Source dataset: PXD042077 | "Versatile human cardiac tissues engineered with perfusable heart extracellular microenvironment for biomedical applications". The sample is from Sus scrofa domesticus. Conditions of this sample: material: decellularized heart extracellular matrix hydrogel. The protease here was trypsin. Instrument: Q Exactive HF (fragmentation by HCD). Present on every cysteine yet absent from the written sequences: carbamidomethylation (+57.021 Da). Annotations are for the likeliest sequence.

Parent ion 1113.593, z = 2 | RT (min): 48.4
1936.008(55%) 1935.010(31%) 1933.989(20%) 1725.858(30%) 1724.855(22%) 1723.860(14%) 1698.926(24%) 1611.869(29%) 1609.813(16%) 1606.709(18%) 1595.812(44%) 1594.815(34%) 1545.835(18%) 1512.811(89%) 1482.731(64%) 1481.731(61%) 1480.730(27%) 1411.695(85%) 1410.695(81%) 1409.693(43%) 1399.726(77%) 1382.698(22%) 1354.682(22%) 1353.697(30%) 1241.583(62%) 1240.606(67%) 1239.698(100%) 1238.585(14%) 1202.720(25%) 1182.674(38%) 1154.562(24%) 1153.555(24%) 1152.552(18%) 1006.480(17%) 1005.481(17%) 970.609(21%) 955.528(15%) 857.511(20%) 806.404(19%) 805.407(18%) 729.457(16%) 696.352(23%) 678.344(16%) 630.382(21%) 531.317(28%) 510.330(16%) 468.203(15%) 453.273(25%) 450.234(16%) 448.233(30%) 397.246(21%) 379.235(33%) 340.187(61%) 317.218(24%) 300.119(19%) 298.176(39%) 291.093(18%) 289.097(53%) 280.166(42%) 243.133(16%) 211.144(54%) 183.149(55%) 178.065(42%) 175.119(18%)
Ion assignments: y3 +GIK 317.22; y5 +S(fo)V 531.32; y6 +V 630.38; y7 +V 729.46; y8 +Q 857.51; y11 +PDI 1182.67; y12 +G 1239.70; y13 +C 1399.73; y14 +L 1512.81; y15 +V 1611.87; y16 +S 1698.93; y13-NH3 1382.70; b3-H2O 300.12; b7-H2O 696.35; b12-H2O 1238.59; internal PLS-H2O 280.17; internal PLS 298.18; internal PLSV 397.25; internal PLSVL 510.33
ID: DTTPLSVLCGPDIQVVS(fo)VGIK
Estimated confidence: 85%
Other contenders: none
Calculated monoisotopic mass: 2225.1613 Da
Share of listed intensity explained: 31%
Measured neutral mass: 2225.171 Da